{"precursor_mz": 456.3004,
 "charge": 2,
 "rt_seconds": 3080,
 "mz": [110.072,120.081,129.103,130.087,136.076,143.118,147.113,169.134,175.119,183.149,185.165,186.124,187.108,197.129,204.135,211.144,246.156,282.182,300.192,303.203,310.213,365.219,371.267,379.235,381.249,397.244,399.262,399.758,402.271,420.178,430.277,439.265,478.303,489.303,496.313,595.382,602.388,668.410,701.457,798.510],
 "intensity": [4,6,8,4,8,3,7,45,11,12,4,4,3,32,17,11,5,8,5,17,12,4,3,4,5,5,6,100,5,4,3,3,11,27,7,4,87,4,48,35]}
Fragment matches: y1-18 = 129.103 | y1-17 = 130.087 | y1 = 147.113 | internal PV-28 = 169.134 | a2 = 183.149 | y2-18 = 186.124 | y2-17 = 187.108 | internal PV = 197.129 | y2 = 204.135 | b2 = 211.144 | internal VIS-18 = 282.182 | internal VIS = 300.192 | y3 = 303.203 | b3 = 310.213 | internal PVIS = 397.244 | internal VISV = 399.262 | y8(2+) = 399.758 | y4 = 402.271 | y5 = 489.303 | internal PVISV = 496.313 | internal PVISVV = 595.382 | y6 = 602.388 | y7 = 701.457 | y8 = 798.510
Likeliest peptide: IPVISVVGK
Probability correct: 0.99
PTMs: none; Elemental formula: C43H78N10O11; Theoretical neutral mass: 910.5852 Da; Error: +1.2 ppm; Intensity explained: 87%; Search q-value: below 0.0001; Order taken from the database: none

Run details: The sample was prepared from Moorella thermoacetica ATCC 39073. Sample conditions: strain: ATCC 39073. Protease used: trypsin. Fragment spectra were generated by HCD and measured on Orbitrap Fusion Lumos.